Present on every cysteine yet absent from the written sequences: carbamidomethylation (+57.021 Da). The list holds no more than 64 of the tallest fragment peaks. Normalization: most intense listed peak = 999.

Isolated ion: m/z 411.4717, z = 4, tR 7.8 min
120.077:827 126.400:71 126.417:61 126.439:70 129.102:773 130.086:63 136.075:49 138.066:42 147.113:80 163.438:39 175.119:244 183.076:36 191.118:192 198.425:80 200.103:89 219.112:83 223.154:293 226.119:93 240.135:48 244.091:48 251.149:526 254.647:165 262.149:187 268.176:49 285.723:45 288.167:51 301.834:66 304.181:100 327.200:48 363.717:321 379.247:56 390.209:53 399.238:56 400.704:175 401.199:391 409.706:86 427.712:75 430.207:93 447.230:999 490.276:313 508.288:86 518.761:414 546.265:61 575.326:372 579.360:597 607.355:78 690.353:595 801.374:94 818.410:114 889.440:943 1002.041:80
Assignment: HLKEVFAQDKGQSR - 99%
Modified residues: none
Molecular formula: C71H115N23O22
Monoisotopic mass: 1641.8587 Da
Bonds covered: 12 of 13
Peak labels: 175.12 y1; 191.12 internal FA-CO; 200.10 internal AQ; 219.11 internal FA; 223.15 a2; 244.09 internal QD; 251.15 b2; 254.65 b4++; 262.15 y2; 288.17 y5++; 304.18 b5++; 379.25 b3; 390.21 y3; 400.70 y7-H2O++; 401.20 y7-NH3++; 409.71 y7++; 430.21 y4-NH3; 447.23 y4; 490.28 b4-H2O; 508.29 b4; 518.76 y9++; 575.33 y5; 579.36 a5; 607.36 b5; 690.35 y6; 801.37 y7-NH3; 818.41 y7; 889.44 y8

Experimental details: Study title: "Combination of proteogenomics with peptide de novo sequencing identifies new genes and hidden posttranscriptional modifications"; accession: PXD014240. Sample source (organism): Sordaria macrospora. Experimental condition: strain: R19027 (wild type); genotype: wild type; genome: PRJNA391581; material: mycelium; time: 7 days; medium: BMM liquid medium; method: trypsin digestion, pH 8. Protease: trypsin.